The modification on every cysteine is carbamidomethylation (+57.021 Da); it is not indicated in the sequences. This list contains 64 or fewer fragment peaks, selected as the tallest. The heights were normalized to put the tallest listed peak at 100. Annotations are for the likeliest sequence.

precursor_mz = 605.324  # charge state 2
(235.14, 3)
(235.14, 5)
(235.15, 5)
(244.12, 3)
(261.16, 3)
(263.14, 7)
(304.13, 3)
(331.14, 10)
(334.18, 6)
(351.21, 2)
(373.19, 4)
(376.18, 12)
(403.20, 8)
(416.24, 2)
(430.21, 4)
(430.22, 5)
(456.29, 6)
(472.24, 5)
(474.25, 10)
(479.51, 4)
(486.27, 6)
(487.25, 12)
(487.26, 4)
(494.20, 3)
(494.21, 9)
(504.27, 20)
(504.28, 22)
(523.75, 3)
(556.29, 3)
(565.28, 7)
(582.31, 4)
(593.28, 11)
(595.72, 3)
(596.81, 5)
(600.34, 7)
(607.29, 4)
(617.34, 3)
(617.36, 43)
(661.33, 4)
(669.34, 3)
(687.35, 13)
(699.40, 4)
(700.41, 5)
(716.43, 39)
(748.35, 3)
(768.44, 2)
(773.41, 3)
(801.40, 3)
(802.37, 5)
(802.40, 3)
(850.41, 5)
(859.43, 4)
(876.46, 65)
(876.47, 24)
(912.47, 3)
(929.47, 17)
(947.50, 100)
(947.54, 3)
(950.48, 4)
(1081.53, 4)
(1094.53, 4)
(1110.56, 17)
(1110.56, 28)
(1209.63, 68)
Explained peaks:
y2: 261.16
y3: 376.18
y4: 504.27
y5: 617.36
y6: 716.43
y7: 876.46
y8: 947.50
y8^2: 474.25
y9: 1110.56
b2: 263.14
b3: 334.18
b4: 494.20
b5: 593.28
y4-H2O: 486.27
y4-NH3: 487.25
y5-NH3: 600.34
y6-NH3: 699.40
y7-NH3: 859.43
y7-NH3^2: 430.22
y8-H2O: 929.47
b9-NH3^2: 523.75
a2: 235.14
a5: 565.28
precursor-NH3^2: 596.81
precursor: 1209.63
int. ACV: 331.14
int. CVI: 373.19
Possible identities:
1. VYACVIKDNK	0.99
PTMs: only the fixed ones
Theoretical neutral mass: 1208.6223 Da
Share of listed intensity explained: 69%
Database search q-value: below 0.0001
Measured neutral mass: 1208.633 Da

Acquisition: The sample under study is from Chryseobacterium nematophagum. The sample: material: culture supernatant (secreted proteins); genotype: wild type; time: overnight culture; extract: TCA precipitation. enzyme=trypsin. Acquisition was done on timsTOF HT.